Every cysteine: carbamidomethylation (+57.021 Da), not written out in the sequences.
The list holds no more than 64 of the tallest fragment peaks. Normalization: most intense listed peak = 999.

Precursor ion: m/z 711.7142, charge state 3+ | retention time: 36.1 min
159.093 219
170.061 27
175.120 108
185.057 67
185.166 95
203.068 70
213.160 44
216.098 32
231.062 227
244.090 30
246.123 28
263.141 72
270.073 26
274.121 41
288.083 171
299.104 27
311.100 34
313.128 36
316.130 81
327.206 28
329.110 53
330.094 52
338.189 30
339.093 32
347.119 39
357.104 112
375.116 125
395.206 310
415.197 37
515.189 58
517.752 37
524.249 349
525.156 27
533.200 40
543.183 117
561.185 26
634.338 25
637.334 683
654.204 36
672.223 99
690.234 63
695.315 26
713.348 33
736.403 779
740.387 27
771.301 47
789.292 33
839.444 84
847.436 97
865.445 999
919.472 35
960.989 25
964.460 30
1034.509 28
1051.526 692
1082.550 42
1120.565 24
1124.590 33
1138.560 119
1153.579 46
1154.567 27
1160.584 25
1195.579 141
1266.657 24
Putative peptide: no confident match

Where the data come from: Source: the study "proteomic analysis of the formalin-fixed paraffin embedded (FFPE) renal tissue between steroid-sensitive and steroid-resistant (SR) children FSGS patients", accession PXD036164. The sample was taken from Homo sapiens. Experimental condition: material: kidney biopsy, formalin-fixed paraffin-embedded; clinical group: focal segmental glomerulosclerosis (children). Peptides were produced with trypsin as the protease. MS instrument: Q Exactive HF | fragmentation: HCD.